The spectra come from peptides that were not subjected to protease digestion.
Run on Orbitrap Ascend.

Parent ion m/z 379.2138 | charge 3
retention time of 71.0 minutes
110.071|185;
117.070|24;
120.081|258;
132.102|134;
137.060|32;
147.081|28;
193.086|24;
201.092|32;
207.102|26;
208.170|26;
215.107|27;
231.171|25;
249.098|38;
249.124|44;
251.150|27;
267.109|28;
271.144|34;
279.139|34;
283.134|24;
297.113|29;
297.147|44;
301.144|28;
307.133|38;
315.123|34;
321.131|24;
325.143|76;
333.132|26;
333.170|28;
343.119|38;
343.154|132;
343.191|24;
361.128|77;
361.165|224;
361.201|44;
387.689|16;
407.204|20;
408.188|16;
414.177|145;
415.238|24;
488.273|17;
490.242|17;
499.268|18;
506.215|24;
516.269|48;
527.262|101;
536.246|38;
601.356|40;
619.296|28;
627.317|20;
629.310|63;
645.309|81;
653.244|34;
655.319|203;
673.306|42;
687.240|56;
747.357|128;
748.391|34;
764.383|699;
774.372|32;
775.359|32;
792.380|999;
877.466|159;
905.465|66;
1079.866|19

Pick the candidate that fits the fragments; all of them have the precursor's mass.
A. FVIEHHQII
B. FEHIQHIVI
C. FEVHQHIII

Result: B, FEHIQHIVI. Compare the matched b and y ions: 1 for A, 7 for B and 1 for C.

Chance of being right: 99%
Peak assignments: 792.380 b6, 764.383 a6, 120.081 F immonium, 655.319 b5, 110.071 H immonium, 877.466 a7, 414.177 b3, 132.102 y1, 527.262 b4, 905.465 b7, 516.269 internal-HIQH, 249.124 a2, 249.098 internal-EH-H2O, 775.359 b6-NH3, 774.372 b6-H2O, 267.109 internal-EH, 251.150 internal-HI, 231.171 y2, 499.268 a4, 387.689 b6-H2O^2+